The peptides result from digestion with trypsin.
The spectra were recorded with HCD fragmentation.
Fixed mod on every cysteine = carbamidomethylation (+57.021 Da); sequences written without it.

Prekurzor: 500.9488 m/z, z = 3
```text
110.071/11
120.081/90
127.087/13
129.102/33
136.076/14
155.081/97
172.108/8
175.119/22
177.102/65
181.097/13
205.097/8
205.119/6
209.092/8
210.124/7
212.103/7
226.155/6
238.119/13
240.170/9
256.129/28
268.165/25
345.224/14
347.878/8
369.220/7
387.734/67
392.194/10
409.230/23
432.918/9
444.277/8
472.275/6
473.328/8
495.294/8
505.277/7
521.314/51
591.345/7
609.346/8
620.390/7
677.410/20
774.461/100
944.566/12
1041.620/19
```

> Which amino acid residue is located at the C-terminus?
Arginine, symbol R.

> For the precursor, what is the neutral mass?
The neutral mass is 1499.825 Da, from (m/z − 1.00728) × 3.

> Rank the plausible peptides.
GFPGTPGLPGFKGIR - high, 99%

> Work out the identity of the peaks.
  120.08 imm(F)
  127.09 internal PG-CO
  155.08 internal PG
  175.12 y1
  177.10 a2
  205.10 b2
  238.12 internal PGT-H2O
  256.13 internal PGT
  268.17 internal PGL
  345.22 y3
  387.73 y7^2
  432.92 y13^3
  444.28 y8^2
  521.31 y10^2
  591.35 y12-H2O^2
  620.39 y5
  677.41 y6
  774.46 y7
  944.57 y9
  1041.62 y10